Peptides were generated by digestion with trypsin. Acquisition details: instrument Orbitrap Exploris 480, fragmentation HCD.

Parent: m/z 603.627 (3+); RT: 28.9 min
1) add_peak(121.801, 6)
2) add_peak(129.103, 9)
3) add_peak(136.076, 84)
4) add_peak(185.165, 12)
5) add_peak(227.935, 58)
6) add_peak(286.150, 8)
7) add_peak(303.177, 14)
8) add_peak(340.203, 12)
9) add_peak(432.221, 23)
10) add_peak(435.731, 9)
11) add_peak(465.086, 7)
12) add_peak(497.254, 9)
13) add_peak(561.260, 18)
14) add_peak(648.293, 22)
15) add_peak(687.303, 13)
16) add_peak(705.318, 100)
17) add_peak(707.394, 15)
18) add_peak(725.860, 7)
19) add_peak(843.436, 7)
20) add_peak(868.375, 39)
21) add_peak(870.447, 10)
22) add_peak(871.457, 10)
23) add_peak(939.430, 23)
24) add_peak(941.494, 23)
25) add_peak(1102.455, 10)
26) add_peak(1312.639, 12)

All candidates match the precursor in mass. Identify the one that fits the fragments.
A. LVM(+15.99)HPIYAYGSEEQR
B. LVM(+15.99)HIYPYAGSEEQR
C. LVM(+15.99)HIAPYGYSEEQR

LVM(+15.99)HPIYAYGSEEQR, labeled A.

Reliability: 95%
Annotation:
y2+: 303.177
y3+: 432.221
y4+: 561.260
y5+: 648.293
y6+: 705.318
y7+: 868.375
y8+: 939.430
y11+: 1312.639
b4+: 497.254
b6+: 707.394
b7+: 870.447
b7++: 435.731
b8+: 941.494
y2-NH3+: 286.150
y6-H2O+: 687.303
a2+: 185.165
immonium Y: 136.076
b7+ 13C: 871.457